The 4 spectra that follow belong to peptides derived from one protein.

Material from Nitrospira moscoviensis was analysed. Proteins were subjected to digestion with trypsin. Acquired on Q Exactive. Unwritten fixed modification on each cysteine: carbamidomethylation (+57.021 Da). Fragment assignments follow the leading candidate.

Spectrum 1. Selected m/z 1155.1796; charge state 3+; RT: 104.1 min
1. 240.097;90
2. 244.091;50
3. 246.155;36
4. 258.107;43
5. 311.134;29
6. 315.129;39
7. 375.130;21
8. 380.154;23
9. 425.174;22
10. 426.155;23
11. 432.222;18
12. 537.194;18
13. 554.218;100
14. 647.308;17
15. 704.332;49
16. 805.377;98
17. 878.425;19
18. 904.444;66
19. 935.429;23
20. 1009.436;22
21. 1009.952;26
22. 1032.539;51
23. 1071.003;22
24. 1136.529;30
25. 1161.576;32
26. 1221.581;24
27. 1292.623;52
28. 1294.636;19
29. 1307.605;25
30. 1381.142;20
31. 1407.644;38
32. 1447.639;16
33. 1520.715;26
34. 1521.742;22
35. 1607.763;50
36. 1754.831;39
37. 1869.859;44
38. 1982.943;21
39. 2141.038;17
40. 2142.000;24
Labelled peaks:
y2: 246.155
y4: 432.222
y6: 647.308
y7: 704.332
y8: 805.377
y9: 904.444
y10: 1032.539
y11: 1161.576
y12: 1292.623
y13: 1407.644
y15: 1607.763
y16: 1754.831
y17: 1869.859
y17 2+: 935.429
y18: 1982.943
y20 2+: 1071.003
y21 2+: 1136.529
y23 2+: 1221.581
y25 2+: 1307.605
y26 2+: 1381.142
b2: 258.107
b2-H2O: 240.097
b3-H2O: 311.134
b4-H2O: 425.174
b5-H2O: 554.218
int. NE: 244.091
int. ANE: 315.129
int. NEM: 375.130
Peptide matches:
1. EQANEMFGDGIMSAIDFSLDMEKVTGSQGEAR | 0.99

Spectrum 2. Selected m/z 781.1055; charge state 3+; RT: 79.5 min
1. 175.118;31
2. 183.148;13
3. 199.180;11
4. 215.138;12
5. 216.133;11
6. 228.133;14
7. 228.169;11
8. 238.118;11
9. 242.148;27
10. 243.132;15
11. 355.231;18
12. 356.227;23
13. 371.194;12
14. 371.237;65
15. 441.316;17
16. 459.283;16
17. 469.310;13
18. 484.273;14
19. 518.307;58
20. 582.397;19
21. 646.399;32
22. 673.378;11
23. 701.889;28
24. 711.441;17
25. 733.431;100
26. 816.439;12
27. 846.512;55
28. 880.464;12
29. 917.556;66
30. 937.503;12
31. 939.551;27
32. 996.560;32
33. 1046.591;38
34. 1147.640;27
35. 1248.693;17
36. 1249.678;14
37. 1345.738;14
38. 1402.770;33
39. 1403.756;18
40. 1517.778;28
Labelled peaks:
y1: 175.118
y3: 371.237
y4: 518.307
y5: 646.399
y6: 733.431
y7: 846.512
y8: 917.556
y8 2+: 459.283
y9: 1046.591
y10: 1147.640
y11: 1248.693
y12: 1345.738
y12 2+: 673.378
y13: 1402.770
y13 2+: 701.889
y14: 1517.778
y16 2+: 880.464
b2: 228.169
b4: 356.227
b5: 469.310
b6: 582.397
b7: 711.441
b9: 939.551
b10: 996.560
a5: 441.316
int. LE-CO: 215.138
int. SK: 216.133
int. VGA: 228.133
int. GAL: 242.148
int. LE: 243.132
int. GALL: 355.231
Peptide matches:
1. KVGALLELDGPTTEALSKFPVR | 0.99

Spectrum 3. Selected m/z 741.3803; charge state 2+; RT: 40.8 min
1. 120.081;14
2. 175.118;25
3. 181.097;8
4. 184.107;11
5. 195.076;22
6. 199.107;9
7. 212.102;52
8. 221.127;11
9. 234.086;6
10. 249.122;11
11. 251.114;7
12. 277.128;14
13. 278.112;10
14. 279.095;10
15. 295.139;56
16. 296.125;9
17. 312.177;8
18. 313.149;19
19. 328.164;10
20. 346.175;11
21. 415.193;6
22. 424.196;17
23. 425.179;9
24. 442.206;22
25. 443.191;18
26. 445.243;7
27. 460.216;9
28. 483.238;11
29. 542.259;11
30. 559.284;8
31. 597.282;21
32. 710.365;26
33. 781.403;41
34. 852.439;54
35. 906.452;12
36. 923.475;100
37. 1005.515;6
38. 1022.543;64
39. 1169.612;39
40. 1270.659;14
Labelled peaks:
y1: 175.118
y2: 312.177
y4: 483.238
y5: 597.282
y6: 710.365
y7: 781.403
y8: 852.439
y9: 923.475
y10: 1022.543
y11: 1169.612
y12: 1270.659
b2: 212.102
b3: 313.149
b4: 460.216
b5: 559.284
y9-NH3: 906.452
y10-NH3: 1005.515
b2-NH3: 195.076
b3-H2O: 295.139
b3-NH3: 296.125
b4-H2O: 442.206
b4-NH3: 443.191
b5-NH3: 542.259
a2: 184.107
int. PT-H2O: 181.097
int. PT: 199.107
int. TF-CO: 221.127
int. TF: 249.122
int. PTF-H2O: 328.164
int. PTF: 346.175
int. PTFV: 445.243
imm F: 120.081
Peptide matches:
1. NPTFVAAALNGNHR | 0.99

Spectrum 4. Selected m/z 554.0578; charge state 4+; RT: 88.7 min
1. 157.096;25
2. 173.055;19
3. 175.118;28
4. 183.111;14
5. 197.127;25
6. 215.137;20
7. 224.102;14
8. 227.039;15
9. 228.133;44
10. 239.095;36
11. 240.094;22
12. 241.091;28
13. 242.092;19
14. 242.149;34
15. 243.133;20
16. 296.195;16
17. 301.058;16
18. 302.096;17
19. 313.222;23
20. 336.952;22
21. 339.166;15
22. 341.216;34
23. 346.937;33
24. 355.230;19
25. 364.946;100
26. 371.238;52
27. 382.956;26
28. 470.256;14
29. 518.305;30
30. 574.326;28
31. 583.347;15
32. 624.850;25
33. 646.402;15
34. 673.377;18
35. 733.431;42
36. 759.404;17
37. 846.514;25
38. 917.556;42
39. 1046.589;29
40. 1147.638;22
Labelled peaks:
y1: 175.118
y3: 371.238
y4: 518.305
y5: 646.402
y6: 733.431
y7: 846.514
y8: 917.556
y9: 1046.589
y10: 1147.638
y10 2+: 574.326
y11 2+: 624.850
y12 2+: 673.377
y14 2+: 759.404
b2: 157.096
b3: 228.133
b4: 341.216
b6: 583.347
a4: 313.222
int. DG: 173.055
int. PV: 197.127
int. LE-CO: 215.137
int. GAL: 242.149
int. LE: 243.133
int. GALL: 355.230
Peptide matches:
1. VGALLELDGPTTEALSKFPVR | 0.99

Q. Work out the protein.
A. Cyanate hydratase (cynS, A0A0K2GAS4).

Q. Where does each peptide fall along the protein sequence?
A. NPTFVAAALNGNHR (31-44), KVGALLELDGPTTEALSKFPVR (52-73), VGALLELDGPTTEALSKFPVR (53-73), EQANEMFGDGIMSAIDFSLDMEKVTGSQGEAR (100-131).

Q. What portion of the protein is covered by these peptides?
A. They cover 68 of 146 residues (47%).